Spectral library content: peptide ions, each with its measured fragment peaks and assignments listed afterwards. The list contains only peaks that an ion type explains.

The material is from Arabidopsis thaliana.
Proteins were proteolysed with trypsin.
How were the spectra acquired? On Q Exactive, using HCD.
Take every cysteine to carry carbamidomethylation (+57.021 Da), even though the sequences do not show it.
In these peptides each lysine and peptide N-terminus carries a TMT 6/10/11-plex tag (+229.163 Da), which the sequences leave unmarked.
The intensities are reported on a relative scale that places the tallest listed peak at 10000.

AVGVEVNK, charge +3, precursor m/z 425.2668
* 718.432/345 y4+
* 700.418/650 y4-H2O+
* 685.408/5518 b5+
* 657.413/1324 a5+
* 589.387/2109 y3+
* 556.365/5649 b4+
* 528.370/2756 a4+
* 490.318/7856 y2+
* 473.291/1420 y2-NH3+
* 457.297/10000 b3+
* 429.302/281 a3+
* 400.275/1870 b2+
* 376.275/3267 y1+
* 372.281/545 a2+
* 301.207/2198 b1+
* 273.212/801 a1+
* 230.170/3823 intact tag
* 102.055/322 imm. E
Probability: 99%

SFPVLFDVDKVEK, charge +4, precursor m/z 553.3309
* 1035.573/544 b7+
* 920.548/274 b6+
* 775.964/2563 y9++
* 773.477/3594 b5+
* 745.482/690 a5+
* 719.422/7588 y8++
* 710.418/372 y8-H2O++
* 687.388/544 internal DVDK
* 660.392/10000 b4+
* 645.887/7358 y7++
* 632.398/2308 a4+
* 604.387/1434 y3+
* 588.374/4780 y6++
* 572.363/668 internal VDK
* 561.324/1006 b3+
* 538.840/4507 y5++
* 505.318/2725 y2+
* 481.326/4434 y4++
* 473.292/618 internal DK
* 464.270/9565 b2+
* 436.275/745 a2+
* 376.275/1771 y1+
* 376.190/579 internal LFD
* 317.202/965 b1+
* 263.102/850 internal FD
* 235.108/392 internal FD-CO
* 230.170/2258 intact tag
* 120.081/3298 imm. F
Probability: 99%